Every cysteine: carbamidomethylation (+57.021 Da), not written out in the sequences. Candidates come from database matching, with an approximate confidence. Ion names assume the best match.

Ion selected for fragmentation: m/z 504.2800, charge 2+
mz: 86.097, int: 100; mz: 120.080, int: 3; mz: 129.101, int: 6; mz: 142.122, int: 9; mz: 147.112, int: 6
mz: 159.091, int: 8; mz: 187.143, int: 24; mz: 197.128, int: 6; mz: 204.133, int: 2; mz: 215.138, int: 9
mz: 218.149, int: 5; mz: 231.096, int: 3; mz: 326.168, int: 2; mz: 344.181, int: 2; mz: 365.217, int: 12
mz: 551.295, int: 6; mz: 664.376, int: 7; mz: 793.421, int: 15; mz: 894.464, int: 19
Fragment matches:
ion	m/z
y1	147.112
y2	218.149
y3	365.217
y4	551.295
y5	664.376
y6	793.421
y7	894.464
b2	215.138
b3	344.181
y1-H2O	129.101
b2-H2O	197.128
b3-H2O	326.168
a2	187.143
internal TE	231.096
L/I immonium	86.097
F immonium	120.080
W immonium	159.091
Best match: ITELWFAK (very strong)
Modified residues: none
Precursor mass error: -3.3 ppm
Share of listed intensity explained: 96%
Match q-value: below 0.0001
Protein match: Dehydrogenase (PP_1663, Q88MB1)
Location: 193-200
Species: Pseudomonas putida
Measured neutral mass: 1006.545 Da
Residues the ladder does not order: none

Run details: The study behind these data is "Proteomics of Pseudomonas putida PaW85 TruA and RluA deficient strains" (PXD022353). Species sampled: Pseudomonas putida KT2440. Recorded for this sample: strain: PaW85 (KT2440 isogenic); material: whole cells; genotype: truA deletion; medium: M9 glucose + casamino acids; time: mid-log phase. Digested with trypsin. Spectra were acquired on LTQ Orbitrap XL.